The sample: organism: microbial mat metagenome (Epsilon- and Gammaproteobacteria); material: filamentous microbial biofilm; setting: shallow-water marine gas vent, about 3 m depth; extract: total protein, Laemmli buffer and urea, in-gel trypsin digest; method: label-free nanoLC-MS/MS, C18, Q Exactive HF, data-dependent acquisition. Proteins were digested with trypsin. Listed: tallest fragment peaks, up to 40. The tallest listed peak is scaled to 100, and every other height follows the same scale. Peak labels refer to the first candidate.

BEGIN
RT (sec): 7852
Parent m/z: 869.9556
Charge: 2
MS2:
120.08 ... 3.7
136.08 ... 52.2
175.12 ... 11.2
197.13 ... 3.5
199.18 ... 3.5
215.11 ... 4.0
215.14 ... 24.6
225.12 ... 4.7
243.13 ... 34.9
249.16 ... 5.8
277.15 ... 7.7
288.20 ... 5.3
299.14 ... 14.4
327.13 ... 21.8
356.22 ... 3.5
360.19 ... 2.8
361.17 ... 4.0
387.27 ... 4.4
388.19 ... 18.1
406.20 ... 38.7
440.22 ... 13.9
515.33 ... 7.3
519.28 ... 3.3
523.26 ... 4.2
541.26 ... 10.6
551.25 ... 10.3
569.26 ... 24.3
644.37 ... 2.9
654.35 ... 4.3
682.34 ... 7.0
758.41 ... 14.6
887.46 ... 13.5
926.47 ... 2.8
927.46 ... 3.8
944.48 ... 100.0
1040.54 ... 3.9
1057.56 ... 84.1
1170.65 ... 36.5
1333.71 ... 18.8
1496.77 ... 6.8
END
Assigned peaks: nothing assigned
Suggested sequence: no reliable match
Observed mass: 1737.897 Da